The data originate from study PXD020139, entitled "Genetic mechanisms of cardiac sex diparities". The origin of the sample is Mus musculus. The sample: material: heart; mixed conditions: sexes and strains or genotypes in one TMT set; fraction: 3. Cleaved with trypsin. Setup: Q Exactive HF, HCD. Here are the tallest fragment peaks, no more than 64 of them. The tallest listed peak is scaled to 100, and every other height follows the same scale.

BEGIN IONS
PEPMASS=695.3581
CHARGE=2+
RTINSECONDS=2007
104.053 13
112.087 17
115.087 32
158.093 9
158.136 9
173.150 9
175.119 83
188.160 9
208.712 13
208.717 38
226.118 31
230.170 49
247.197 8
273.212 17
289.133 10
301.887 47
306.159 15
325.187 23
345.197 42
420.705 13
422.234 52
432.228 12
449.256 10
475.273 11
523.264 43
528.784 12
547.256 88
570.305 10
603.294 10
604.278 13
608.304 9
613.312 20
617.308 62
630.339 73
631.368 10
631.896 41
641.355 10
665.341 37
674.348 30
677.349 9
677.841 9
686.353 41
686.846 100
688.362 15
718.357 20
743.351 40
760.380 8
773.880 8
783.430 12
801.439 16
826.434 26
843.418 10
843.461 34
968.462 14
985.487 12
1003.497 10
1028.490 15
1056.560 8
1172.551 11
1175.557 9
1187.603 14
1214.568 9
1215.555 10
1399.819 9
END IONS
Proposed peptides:
1) (tmt)-DSDGRPQVMR (confidence 99%)
Precursor mass error: -1.2 ppm
Cleavages seen: 8 of 9
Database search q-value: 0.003
Precursor neutral mass: 1388.702 Da
Order taken from the database: P6-Q7
Fragment matches: [(686.85, "prec-NH3^2"), (547.26, "b_3"), (175.12, "y_1"), (630.34, "y_5"), (422.23, "y_7^2"), (230.17, "cleaved tag"), (523.26, "y_9^2"), (345.20, "b_1"), (686.35, "prec-H2O^2"), (743.35, "b_5-NH3"), (843.46, "y_7"), (226.12, "internal PQ"), (826.43, "y_7-NH3"), (325.19, "internal PQV"), (613.31, "y_5-NH3"), (112.09, "R-NH3 immonium"), (306.16, "y_2"), (1028.49, "y_9-NH3"), (968.46, "b_7-NH3"), (420.71, "b_6-NH3^2"), (104.05, "M immonium"), (604.28, "b_4"), (432.23, "b_2"), (985.49, "b_7"), (289.13, "y_2-NH3"), (158.09, "y_1-NH3"), (608.30, "b_9^2"), (760.38, "b_5")]